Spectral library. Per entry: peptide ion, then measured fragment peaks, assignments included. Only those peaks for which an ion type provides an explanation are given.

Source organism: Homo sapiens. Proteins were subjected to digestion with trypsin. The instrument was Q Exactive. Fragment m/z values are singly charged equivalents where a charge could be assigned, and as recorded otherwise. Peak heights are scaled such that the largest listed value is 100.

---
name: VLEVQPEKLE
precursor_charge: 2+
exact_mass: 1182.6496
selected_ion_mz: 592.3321
masses: [101.071, 102.055, 148.060, 185.165, 213.160, 243.134, 314.205, 339.167, 342.203, 355.199, 357.177, 389.240, 468.283, 615.335, 725.385, 726.371, 971.499]
heights: [19, 14, 12, 100, 75, 17, 6, 7, 40, 50, 5, 20, 28, 61, 13, 22, 11]
ion: ["Q immonium", "E immonium", "y1", "a2", "b2", "y2-H2O", "a3", "int. EVQ-H2O", "b3", "int. PEK", "int. EVQ", "y3", "int. PEKL", "y5", "y6-H2O", "y6-NH3", "y8"]
Conf.: 98%